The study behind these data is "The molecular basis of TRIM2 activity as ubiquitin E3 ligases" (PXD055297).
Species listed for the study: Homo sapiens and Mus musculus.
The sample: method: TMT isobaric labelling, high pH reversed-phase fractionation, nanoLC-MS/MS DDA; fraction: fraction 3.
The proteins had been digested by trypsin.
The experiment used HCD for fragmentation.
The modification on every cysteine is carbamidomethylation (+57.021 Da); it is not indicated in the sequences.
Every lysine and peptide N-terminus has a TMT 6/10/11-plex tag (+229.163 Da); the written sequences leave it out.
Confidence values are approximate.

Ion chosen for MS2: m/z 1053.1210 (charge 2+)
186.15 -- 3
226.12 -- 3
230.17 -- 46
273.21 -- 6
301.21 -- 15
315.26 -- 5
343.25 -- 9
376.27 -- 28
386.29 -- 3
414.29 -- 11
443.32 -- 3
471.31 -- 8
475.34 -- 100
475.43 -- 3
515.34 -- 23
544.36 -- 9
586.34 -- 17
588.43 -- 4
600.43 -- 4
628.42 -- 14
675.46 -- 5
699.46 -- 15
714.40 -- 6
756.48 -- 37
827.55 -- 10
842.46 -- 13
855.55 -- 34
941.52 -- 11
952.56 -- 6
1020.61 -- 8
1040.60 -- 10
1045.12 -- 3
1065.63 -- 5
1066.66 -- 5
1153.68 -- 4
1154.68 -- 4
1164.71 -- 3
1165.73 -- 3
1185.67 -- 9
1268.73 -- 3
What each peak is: cleaved tag = 230.17; a1 = 315.26; b1 = 343.25; y1 = 376.27; a2 = 443.32; b2 = 471.31; y2 = 475.34; b3 = 586.34; y3 = 588.43; y4 = 675.46; b4 = 714.40; b5 = 842.46; b6 = 941.52; y6 = 952.56; b7 = 1040.60; b8 = 1153.68; b8+i = 1154.68; y8 = 1164.71
Candidate peptides: {"LQDQQVVINYSIVK": "99%"}
Monoisotopic mass: 2104.2298 Da
Mass error: -1.1 ppm
Cleavages seen: 12 of 13
Neutral mass: 2104.227 Da
Residues whose order the peaks leave open: N9-Y10